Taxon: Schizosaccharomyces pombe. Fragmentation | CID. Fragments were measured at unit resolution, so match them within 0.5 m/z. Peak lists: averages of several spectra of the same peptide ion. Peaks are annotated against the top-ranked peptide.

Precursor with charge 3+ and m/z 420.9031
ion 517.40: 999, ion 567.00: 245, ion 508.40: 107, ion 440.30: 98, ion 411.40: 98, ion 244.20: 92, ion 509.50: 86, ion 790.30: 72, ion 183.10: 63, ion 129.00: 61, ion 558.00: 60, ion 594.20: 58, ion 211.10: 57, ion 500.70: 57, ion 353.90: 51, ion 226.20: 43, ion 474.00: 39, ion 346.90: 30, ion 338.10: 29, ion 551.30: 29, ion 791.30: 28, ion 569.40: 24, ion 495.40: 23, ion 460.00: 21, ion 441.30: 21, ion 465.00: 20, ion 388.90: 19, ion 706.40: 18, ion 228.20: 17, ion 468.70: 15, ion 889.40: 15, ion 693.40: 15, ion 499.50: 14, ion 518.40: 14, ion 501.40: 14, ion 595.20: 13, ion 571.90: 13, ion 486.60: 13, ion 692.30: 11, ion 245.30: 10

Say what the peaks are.
211.10 b2-NH3, 226.20 y2-H2O, 244.20 y2, 346.90 b6++, 353.90 y6++, 411.40 b7++, 440.30 y4, 441.30 y4 isotope, 508.40 y9-H2O++, 517.40 y9++, 551.30 y5-H2O, 567.00 y10++, 569.40 y5, 706.40 y6

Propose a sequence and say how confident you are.
#1 KVPTEHEPVPK (prob. 0.99)

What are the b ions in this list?
b6 and b7.

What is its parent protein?
Large ribosomal subunit protein eL20A (rpl2001, P0CT68), residues 12 to 22; it is shared, with other genes numbering 1.

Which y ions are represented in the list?
y2, y4, y5, y6, y9 and y10.

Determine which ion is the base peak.
The annotation at m/z 517.40 is y9++, which stands for the last 9 residues (PTEHEPVPK), charge 2+.